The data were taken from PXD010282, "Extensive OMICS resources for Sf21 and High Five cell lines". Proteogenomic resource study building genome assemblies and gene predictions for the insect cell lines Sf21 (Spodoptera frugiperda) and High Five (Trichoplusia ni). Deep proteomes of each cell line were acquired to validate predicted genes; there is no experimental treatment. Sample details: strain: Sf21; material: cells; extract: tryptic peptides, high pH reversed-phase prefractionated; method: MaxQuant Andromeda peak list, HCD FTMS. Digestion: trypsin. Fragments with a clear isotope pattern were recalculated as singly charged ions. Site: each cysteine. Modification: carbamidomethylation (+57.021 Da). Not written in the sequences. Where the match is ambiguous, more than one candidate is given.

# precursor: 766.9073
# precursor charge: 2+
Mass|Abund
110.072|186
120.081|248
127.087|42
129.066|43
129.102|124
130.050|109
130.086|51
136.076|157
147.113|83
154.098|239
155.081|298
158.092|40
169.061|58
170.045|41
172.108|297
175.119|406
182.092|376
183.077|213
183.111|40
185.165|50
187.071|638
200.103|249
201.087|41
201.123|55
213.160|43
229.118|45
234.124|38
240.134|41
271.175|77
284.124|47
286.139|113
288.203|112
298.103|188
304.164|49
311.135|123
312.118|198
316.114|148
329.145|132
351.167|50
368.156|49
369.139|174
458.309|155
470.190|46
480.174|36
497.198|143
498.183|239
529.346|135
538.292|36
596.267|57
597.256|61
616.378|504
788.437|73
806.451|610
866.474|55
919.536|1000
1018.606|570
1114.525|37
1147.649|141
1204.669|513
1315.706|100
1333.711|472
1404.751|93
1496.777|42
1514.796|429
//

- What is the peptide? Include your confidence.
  {"QAEGEVLW[Trp->Kynurenin]SAGIIR": "high"}

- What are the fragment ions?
  175.119: y1+
288.203: y2+
458.309: y4+
529.346: y5+
616.378: y6+
806.451: y7+
919.536: y8+
1018.606: y9+
1147.649: y10+
1204.669: y11+
1333.711: y12+
1404.751: y13+
200.103: b2+
329.145: b3+
158.092: y1-NH3+
271.175: y2-NH3+
788.437: y7-H2O+
1315.706: y12-H2O+
182.092: b2-H2O+
183.077: b2-NH3+
311.135: b3-H2O+
312.118: b3-NH3+
368.156: b4-H2O+
369.139: b4-NH3+
497.198: b5-H2O+
498.183: b5-NH3+
596.267: b6-H2O+
597.256: b6-NH3+
1114.525: b11-H2O+
172.108: a2+
129.066: int AG
169.061: int EG-H2O
185.165: int VL-CO
187.071: int EG
201.087: int AE
201.123: int EV-CO
213.160: int VL
229.118: int EV
286.139: int GEV
298.103: int EGE-H2O
304.164: int LW[Trp->Kynurenin]
316.114: int EGE

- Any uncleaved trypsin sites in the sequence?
  Count: 0.

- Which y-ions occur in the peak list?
  y1, y2, y4, y5, y6, y7, y8, y9, y10, y11, y12 and y13.

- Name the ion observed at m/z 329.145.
  Ion b3+ is the peak at m/z 329.145: the first 3 residues (QAE), charge 1+.